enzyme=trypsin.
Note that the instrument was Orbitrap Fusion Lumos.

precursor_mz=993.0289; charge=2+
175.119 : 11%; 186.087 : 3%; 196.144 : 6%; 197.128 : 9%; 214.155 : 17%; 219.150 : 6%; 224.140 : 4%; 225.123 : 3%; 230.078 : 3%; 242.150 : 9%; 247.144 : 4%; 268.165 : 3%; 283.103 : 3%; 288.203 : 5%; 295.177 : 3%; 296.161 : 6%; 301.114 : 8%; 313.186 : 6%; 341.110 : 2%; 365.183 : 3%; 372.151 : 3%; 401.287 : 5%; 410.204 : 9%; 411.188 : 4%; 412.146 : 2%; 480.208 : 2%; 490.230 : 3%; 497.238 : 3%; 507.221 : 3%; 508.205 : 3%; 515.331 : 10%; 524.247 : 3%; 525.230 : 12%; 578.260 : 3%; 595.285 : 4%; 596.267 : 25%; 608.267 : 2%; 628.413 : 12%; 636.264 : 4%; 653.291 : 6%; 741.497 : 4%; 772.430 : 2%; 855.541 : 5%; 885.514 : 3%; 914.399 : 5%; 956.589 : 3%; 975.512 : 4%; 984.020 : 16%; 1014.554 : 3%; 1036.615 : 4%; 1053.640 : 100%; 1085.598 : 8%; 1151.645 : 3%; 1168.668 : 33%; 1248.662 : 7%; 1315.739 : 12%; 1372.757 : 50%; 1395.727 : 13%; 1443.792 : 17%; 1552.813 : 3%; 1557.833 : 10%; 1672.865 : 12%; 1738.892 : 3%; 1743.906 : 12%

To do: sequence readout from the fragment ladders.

The precursor's neutral mass is 1984.043 Da, given m/z 993.0289 and charge 2+.

The y series goes from the C-terminus, and its starting value is water plus a proton (19.018):
y1 175.119: +156.101 = R
y2 288.203: +113.084 = L/I
y3 401.287: +113.084 = L/I
y4 515.331: +114.044 = N
y5 628.413: +113.082 = L/I
y6 741.497: +113.084 = L/I
y7 855.541: +114.044 = N
y8 956.589: +101.048 = T
y9 1053.640: +97.051 = P
y10 1168.668: +115.028 = D
y11 1315.739: +147.071 = F
y12 1372.757: +57.018 = G
y13 1443.792: +71.035 = A
y14 1557.833: +114.041 = N
y15 1672.865: +115.032 = D
y16 1743.906: +71.041 = A
The last y ion falls 241.14 short of MH+, which corresponds to possibly L/I + Q (order not shown)

b series, read from the N-terminus, beginning at a proton (1.007):
b2 242.150: +241.143 = possibly L/I + Q (order not shown)
b3 313.186: +71.036 = A

Reading, N- to C-terminus: [241.143 Da]ADNAGFDPTNLLNLLR (unresolved stretches are given as masses). Read L as L or I.

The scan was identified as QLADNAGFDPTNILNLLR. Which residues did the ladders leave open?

Gap 241.143 -> QL (241.143)
Whole peptide: calculated 1984.038 Da, measured 1984.043.

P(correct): 99%
Fragment annotation:
175.119  y1
288.203  y2
401.287  y3
515.331  y4
628.413  y5
741.497  y6
855.541  y7
956.589  y8
1053.640  y9
1168.668  y10
1315.739  y11
1372.757  y12
1443.792  y13
1557.833  y14
1672.865  y15
1743.906  y16
242.150  b2
313.186  b3
1036.615  y9-NH3
1151.645  y10-NH3
224.140  b2-H2O
225.123  b2-NH3
295.177  b3-H2O
296.161  b3-NH3
410.204  b4-H2O
411.188  b4-NH3
524.247  b5-H2O
525.230  b5-NH3
595.285  b6-H2O
596.267  b6-NH3
653.291  b7-NH3
914.399  b9-H2O
214.155  a2
984.020  prec-H2O^2
186.087  int NA
230.078  int DN
301.114  int ADN
372.151  int ADNA
Likely co-fragmented peptide: FVADGVFYAELNELLQR (2+), giving b2 247.144, b5 490.230, y6 772.430, y7 885.514, y8 1014.554, y9 1085.598, y10 1248.662, y11 1395.727